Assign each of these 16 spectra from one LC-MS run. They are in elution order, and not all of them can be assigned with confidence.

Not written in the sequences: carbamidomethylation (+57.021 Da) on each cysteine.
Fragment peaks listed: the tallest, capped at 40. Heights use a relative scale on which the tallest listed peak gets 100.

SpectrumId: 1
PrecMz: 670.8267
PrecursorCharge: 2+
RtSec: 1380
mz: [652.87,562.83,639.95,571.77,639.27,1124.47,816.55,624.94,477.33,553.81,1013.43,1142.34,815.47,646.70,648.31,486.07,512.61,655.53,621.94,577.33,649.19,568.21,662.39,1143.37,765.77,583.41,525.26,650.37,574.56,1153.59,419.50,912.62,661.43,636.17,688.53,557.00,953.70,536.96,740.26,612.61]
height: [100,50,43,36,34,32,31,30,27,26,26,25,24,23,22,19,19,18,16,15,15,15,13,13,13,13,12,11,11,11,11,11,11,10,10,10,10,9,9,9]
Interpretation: VVEGTDTPMTYK
ID confidence: 90%
Modified residues: none
Matched intensity: 25%
Interpreted peaks: 486.07 -> b5, 562.83 -> y10-H2O²⁺, 571.77 -> y10²⁺, 639.27 -> y5, 740.26 -> y6, 1013.43 -> y9, 1142.34 -> y10, 1143.37 -> y10+i

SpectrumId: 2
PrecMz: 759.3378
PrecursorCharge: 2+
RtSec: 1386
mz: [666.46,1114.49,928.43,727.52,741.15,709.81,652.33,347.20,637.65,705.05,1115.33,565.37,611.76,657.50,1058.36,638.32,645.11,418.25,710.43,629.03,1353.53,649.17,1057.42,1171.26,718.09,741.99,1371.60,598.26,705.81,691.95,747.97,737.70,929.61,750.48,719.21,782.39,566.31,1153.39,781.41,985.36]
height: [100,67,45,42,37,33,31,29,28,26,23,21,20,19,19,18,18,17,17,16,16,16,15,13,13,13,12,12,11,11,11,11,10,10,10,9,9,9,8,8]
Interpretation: VSGCGEM[Oxidation]ESFATVK
ID confidence: 99%
Modified residues: oxidation on M7
Matched intensity: 53%
Interpreted peaks: 347.20 -> y3, 418.25 -> y4, 565.37 -> y5, 566.31 -> y5+i, 652.33 -> y6, 666.46 -> y12²⁺, 709.81 -> y13²⁺, 750.48 -> p-H2O²⁺, 781.41 -> y7, 928.43 -> y8, 929.61 -> y8+i, 1057.42 -> y9, 1114.49 -> y10, 1115.33 -> y10+i, 1153.39 -> b11-H2O, 1353.53 -> b13-H2O, 1371.60 -> b13

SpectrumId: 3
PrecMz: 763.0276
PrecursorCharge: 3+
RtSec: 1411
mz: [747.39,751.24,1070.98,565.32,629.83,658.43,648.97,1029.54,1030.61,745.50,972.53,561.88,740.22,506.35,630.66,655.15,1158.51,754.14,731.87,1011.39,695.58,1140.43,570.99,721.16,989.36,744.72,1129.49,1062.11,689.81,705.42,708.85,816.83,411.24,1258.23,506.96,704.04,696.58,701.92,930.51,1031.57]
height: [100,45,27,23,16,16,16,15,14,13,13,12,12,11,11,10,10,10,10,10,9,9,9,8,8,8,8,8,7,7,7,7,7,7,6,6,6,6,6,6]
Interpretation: ALCTGNEGKVVEGTDTPM[Oxidation]TYK
ID confidence: 90%
Modified residues: oxidation on M18
Matched intensity: 31%
Interpreted peaks: 411.24 -> y3, 506.96 -> b10-H2O²⁺, 565.32 -> b11²⁺, 570.99 -> y10-H2O²⁺, 658.43 -> b13²⁺, 701.92 -> y19³⁺, 708.85 -> b14²⁺, 816.83 -> b16²⁺, 972.53 -> y8, 989.36 -> b19²⁺, 1029.54 -> y9, 1062.11 -> b20-H2O²⁺, 1070.98 -> b20²⁺, 1129.49 -> b11, 1158.51 -> y10

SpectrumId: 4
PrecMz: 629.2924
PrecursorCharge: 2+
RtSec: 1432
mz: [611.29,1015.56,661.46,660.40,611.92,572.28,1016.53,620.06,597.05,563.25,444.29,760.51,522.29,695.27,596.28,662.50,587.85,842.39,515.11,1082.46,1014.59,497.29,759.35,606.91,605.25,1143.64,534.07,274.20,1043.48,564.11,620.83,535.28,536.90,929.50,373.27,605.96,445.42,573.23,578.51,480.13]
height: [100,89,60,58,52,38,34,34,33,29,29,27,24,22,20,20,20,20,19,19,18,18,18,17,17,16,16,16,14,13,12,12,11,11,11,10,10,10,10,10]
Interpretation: TLNSFCAAM[Oxidation]AR
ID confidence: 90%
Modified residues: oxidation on M9
Matched intensity: 16%
Interpreted peaks: 522.29 -> y9²⁺, 563.25 -> b5, 564.11 -> b5+i, 620.06 -> p-H2O²⁺, 695.27 -> y6, 842.39 -> y7, 929.50 -> y8, 1043.48 -> y9

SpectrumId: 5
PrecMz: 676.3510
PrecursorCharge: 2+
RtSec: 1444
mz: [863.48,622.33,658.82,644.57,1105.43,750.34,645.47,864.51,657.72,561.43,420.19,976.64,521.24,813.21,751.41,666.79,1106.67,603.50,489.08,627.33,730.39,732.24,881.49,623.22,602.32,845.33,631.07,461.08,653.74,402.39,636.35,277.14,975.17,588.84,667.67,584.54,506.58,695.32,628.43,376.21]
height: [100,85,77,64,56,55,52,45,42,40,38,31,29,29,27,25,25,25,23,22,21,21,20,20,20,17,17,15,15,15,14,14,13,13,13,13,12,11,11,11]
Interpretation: VM[Oxidation]ELLQTTSSAR
ID confidence: 99%
Modified residues: oxidation on M2
Matched intensity: 47%
Interpreted peaks: 376.21 -> b3, 420.19 -> y4, 489.08 -> b4 or y9²⁺, 521.24 -> y5, 602.32 -> b5, 622.33 -> y6, 623.22 -> y6+i, 730.39 -> b6, 750.34 -> y7, 751.41 -> y7+i, 863.48 -> y8, 864.51 -> y8+i, 976.64 -> y9, 1105.43 -> y10

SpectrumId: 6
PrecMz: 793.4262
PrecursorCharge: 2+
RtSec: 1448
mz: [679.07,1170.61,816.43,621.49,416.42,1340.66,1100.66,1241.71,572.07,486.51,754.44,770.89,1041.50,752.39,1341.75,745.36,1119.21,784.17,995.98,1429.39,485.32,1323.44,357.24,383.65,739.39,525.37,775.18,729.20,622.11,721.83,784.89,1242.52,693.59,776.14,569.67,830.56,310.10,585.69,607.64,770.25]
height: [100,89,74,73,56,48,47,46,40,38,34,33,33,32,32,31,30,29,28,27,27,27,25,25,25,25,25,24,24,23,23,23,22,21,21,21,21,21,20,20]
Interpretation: RLSEVCAPQEAVVK
ID confidence: 99%
Modified residues: only the fixed ones
Matched intensity: 46%
Interpreted peaks: 357.24 -> b3, 416.42 -> y4, 486.51 -> b4, 621.49 -> b11²⁺, 745.36 -> b6, 770.25 -> y7, 816.43 -> b7, 1041.50 -> b9, 1100.66 -> y10, 1170.61 -> b10, 1241.71 -> b11, 1242.52 -> b11+i, 1340.66 -> b12, 1341.75 -> b12+i

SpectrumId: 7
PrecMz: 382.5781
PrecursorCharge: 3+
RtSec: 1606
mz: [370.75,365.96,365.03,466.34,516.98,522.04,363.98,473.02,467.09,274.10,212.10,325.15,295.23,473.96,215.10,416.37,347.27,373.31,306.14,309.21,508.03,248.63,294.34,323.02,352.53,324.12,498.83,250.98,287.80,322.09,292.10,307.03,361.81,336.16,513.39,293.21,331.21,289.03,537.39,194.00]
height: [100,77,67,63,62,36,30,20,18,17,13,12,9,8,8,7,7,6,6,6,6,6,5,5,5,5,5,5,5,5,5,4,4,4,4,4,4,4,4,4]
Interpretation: ITTLTVELKK
ID confidence: 60%
Interpreted peaks: 215.10 -> b2, 370.75 -> b7-H2O²⁺, 466.34 -> y8²⁺, 516.98 -> y9²⁺

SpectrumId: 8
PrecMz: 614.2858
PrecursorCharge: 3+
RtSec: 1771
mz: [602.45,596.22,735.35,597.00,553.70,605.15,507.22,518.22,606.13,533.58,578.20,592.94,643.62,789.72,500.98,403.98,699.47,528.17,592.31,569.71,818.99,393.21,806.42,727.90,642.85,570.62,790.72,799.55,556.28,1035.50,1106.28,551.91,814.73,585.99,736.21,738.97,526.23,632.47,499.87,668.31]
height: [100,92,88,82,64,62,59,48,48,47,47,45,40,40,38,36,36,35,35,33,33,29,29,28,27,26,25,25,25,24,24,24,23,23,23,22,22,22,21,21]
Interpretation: GM[Oxidation]LTNVCTAAADINM[Oxidation]AR
ID confidence: 90%
Modified residues: oxidation on M2 and oxidation on M15
Matched intensity: 31%
Interpreted peaks: 393.21 -> y3, 507.22 -> y4, 518.22 -> b10²⁺, 553.70 -> b11²⁺, 605.15 -> y11²⁺, 632.47 -> b6, 735.35 -> y6, 736.21 -> y6+i, 806.42 -> y7, 818.99 -> y15²⁺, 1035.50 -> b10

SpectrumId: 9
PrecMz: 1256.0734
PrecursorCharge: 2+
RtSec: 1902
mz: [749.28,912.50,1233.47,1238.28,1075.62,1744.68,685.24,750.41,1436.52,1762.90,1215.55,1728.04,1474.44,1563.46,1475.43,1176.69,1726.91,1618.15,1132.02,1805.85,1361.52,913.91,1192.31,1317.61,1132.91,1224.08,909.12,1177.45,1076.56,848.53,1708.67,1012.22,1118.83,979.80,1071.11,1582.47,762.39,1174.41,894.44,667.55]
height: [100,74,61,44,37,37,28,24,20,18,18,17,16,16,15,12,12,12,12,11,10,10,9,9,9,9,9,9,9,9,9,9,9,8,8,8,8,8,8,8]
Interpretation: EQLSTM[Oxidation]TDDLQGTYYPLSGM[Oxidation]TK
ID confidence: 90%
Modified residues: oxidation on M6 and oxidation on M20
Matched intensity: 60%
Interpreted peaks: 749.28 -> y7, 750.41 -> y7+i, 912.50 -> y8, 1071.11 -> y19²⁺, 1075.62 -> y9, 1076.56 -> y9+i, 1176.69 -> y10, 1215.55 -> y11-H2O, 1233.47 -> y11, 1317.61 -> b12-H2O, 1361.52 -> y12, 1436.52 -> b13, 1582.47 -> b14-NH3, 1744.68 -> b15-H2O, 1762.90 -> b15, 1805.85 -> y16

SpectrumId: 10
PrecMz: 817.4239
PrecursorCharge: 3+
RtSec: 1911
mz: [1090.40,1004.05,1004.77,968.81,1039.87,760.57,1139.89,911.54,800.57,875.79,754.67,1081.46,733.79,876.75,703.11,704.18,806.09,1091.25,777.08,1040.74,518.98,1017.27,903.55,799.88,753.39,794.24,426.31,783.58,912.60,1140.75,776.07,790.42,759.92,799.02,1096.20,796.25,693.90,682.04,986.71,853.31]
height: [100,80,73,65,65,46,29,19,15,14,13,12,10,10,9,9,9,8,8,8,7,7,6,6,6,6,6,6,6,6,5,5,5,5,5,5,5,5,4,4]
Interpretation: TAVTAANANAVLTGEGRPFSM[Oxidation]VTR
ID confidence: 90%
Modified residues: oxidation on M21
Matched intensity: 58%
Interpreted peaks: 426.31 -> b5-H2O, 733.79 -> y13²⁺, 783.58 -> y14²⁺, 790.42 -> b17-H2O²⁺, 853.31 -> y7, 875.79 -> y16²⁺, 911.54 -> y17²⁺, 968.81 -> y18²⁺, 1004.05 -> y19²⁺, 1039.87 -> y20²⁺, 1081.46 -> y21-H2O²⁺ or y21-NH3²⁺, 1090.40 -> y21²⁺, 1139.89 -> y22²⁺

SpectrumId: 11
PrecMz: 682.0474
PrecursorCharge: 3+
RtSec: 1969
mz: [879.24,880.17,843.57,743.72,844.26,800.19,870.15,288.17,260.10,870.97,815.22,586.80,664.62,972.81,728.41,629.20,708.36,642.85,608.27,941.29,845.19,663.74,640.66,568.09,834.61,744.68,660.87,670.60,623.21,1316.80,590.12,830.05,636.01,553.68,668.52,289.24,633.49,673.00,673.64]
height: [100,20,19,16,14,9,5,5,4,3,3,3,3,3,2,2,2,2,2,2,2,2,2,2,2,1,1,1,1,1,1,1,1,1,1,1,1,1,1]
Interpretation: TWASLASIATKGEQRPSIK
ID confidence: 99%
Modified residues: none
Matched intensity: 66%
Interpreted peaks: 288.17 -> b2, 664.62 -> y12²⁺, 708.36 -> y13²⁺, 728.41 -> y6, 743.72 -> y14²⁺, 800.19 -> y15²⁺, 843.57 -> y16²⁺, 870.15 -> y17-H2O²⁺, 879.24 -> y17²⁺

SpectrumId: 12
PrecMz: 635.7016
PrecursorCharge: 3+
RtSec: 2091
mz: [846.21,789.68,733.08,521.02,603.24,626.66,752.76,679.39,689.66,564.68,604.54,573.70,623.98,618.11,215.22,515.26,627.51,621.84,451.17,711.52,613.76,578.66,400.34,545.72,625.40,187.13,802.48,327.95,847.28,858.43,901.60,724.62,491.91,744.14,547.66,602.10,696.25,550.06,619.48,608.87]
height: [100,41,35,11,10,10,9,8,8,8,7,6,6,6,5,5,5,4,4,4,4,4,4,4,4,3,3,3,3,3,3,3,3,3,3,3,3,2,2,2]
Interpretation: TLLLSNSSVFAKPSLTAR
ID confidence: 90%
Modified residues: none
Matched intensity: 61%
Interpreted peaks: 187.13 -> a2, 215.22 -> b2, 521.02 -> y15-H2O³⁺ or y15-NH3³⁺, 564.68 -> y16³⁺, 625.40 -> b6-NH3, 689.66 -> y13²⁺, 733.08 -> y14²⁺, 789.68 -> y15²⁺, 846.21 -> y16²⁺

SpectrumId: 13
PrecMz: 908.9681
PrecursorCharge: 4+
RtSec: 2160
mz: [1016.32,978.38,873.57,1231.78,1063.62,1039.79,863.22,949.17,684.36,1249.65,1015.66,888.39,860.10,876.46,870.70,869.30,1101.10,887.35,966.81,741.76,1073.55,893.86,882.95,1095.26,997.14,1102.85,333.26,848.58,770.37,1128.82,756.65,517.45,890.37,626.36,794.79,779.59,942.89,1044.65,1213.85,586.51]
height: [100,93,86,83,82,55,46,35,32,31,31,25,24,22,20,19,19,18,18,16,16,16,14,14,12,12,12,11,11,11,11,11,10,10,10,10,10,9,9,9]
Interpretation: ANM[Oxidation]IAAISVQRPGTQSSYPTLDELPAEVKECKI
ID confidence: 90%
Modified residues: oxidation on M3
Matched intensity: 68%
Interpreted peaks: 333.26 -> b3, 517.45 -> b5, 586.51 -> b11²⁺, 684.36 -> b7-NH3, 770.37 -> b8-H2O or y20³⁺, 869.30 -> b9-H2O, 873.57 -> y23³⁺, 887.35 -> b9, 888.39 -> y7-NH3, 949.17 -> y25³⁺, 978.38 -> y26³⁺, 1015.66 -> b10, 1016.32 -> y27³⁺, 1039.79 -> y28³⁺ or y18²⁺, 1063.62 -> y29³⁺, 1073.55 -> y9, 1101.10 -> y30³⁺, 1231.78 -> y22²⁺

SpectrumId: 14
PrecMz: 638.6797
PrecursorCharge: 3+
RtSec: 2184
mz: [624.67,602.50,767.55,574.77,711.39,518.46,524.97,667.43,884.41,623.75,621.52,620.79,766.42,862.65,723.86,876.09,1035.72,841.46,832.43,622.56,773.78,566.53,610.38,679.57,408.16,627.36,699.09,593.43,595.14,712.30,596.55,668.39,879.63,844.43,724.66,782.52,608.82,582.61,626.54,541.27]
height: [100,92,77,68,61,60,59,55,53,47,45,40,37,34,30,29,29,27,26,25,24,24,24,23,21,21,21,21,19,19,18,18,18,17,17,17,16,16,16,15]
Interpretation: HLVDM[Oxidation]VPNLIVAQSFSK
ID confidence: 99%
Modified residues: oxidation on M5
Matched intensity: 53%
Interpreted peaks: 518.46 -> b9²⁺, 574.77 -> b10²⁺, 596.55 -> y5, 602.50 -> y11²⁺, 624.67 -> b11²⁺, 667.43 -> y6, 668.39 -> y6+i, 711.39 -> b6, 712.30 -> b6+i, 723.86 -> b13²⁺, 766.42 -> y7, 767.55 -> b14²⁺, 879.63 -> y8, 884.41 -> b16²⁺, 1035.72 -> b9

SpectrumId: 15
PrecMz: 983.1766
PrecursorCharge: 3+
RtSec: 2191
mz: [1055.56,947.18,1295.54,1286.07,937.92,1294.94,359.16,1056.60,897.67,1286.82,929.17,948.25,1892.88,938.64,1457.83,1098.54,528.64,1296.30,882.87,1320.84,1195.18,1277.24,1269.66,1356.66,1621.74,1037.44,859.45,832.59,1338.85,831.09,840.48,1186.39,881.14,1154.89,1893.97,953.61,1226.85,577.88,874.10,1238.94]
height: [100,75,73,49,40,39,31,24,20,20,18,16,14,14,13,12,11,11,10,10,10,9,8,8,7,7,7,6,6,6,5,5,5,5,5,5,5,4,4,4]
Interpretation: LLDSRDLSVVQTYTSDVPVNDASISPR
ID confidence: 90%
Modified residues: none
Matched intensity: 74%
Interpreted peaks: 359.16 -> y3, 528.64 -> y10²⁺, 577.88 -> y11²⁺, 831.09 -> b15-H2O²⁺, 859.45 -> y8, 897.67 -> b16²⁺, 937.92 -> b17-H2O²⁺, 947.18 -> b17²⁺, 1037.44 -> y10-H2O, 1055.56 -> y10, 1056.60 -> y10+i, 1098.54 -> b10, 1195.18 -> b22²⁺, 1226.85 -> b11, 1238.94 -> b23²⁺, 1269.66 -> y12, 1286.07 -> b24-H2O²⁺, 1295.54 -> b24²⁺, 1338.85 -> b25²⁺, 1356.66 -> y13, 1457.83 -> y14, 1892.88 -> b17, 1893.97 -> b17+i

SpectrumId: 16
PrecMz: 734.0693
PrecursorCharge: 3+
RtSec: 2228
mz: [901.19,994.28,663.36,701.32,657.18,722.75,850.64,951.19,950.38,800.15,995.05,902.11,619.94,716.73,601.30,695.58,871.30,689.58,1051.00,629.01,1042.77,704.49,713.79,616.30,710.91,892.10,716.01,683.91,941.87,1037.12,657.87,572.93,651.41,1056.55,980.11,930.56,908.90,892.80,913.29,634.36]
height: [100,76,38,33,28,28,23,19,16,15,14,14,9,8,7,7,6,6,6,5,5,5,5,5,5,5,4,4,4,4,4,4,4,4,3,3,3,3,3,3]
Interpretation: VNSVTTDVKEVVEAIRPSEK
ID confidence: 90%
Modified residues: none
Matched intensity: 65%
Interpreted peaks: 616.30 -> y5, 619.94 -> y11-H2O²⁺, 629.01 -> y11²⁺, 657.18 -> y18-H2O³⁺, 663.36 -> y18³⁺, 701.32 -> b13²⁺ or y19³⁺, 800.15 -> y14²⁺, 850.64 -> y15²⁺, 901.19 -> y16²⁺, 950.38 -> y17²⁺, 994.28 -> y18²⁺

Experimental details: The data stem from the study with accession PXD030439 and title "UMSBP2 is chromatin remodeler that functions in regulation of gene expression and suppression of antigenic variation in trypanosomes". Sample organism: Trypanosoma brucei. The study examines whether the Trypanosoma brucei zinc-finger protein UMSBP2 acts as a chromatin remodeler. Proteins binding UMSBP2 were captured from cell lysate on an affinity column carrying UMSBP2, eluted with high salt, separated by SDS-PAGE, and gel bands were identified by LC-MS/MS. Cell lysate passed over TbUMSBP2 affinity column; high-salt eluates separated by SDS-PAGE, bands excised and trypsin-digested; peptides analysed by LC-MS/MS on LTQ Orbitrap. Conditions of this sample: material: cell lysate; treatment: affinity pull-down with TbUMSBP2 bait; extract: high-salt eluate, SDS-PAGE gel band, tryptic digest. For digestion, trypsin was used. Tandem mass spectra were obtained on LTQ Orbitrap by means of CID fragmentation. Fragment m/z values are accurate only to about 0.5.